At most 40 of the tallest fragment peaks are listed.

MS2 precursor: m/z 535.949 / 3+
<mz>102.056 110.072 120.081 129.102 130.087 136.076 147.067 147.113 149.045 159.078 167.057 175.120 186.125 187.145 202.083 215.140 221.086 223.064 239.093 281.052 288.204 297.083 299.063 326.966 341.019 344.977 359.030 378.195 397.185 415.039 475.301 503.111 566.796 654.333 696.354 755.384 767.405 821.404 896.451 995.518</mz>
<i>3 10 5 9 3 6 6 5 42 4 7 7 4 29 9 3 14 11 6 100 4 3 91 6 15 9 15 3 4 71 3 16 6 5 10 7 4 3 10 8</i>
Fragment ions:
175.120  y1 +R
475.301  y4 +TAK
767.405  y6 +YE
896.451  y7 +E
995.518  y8 +V
566.796  y9^2+ +H
696.354  y12^2+ +STA
215.140  b2 +TI
187.145  a2
102.056  E immonium
110.072  H immonium
136.076  Y immonium
Candidate sequences: {"TISTAHVEYETAKR": "95%"}
Modifications: none
Intensity explained: 17%
Backbone bonds with an ion: 7 of 13
Source protein: Elongation factor Tu, mitochondrial (TUF1, P02992)
Residues: 98-111
Precursor neutral mass: 1604.825 Da
Termini: one end was not made by the enzyme
Order taken from the database: T1-I2, S3-A5, Y9-E10, T11-K13

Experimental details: The specimen is from Saccharomyces cerevisiae. The sample: material: mitochondria; genotype: fmp40 deletion; method: Orbitrap Exploris 480, DDA positive mode. Enzymatic digestion was performed using trypsin. Fragmentation = HCD.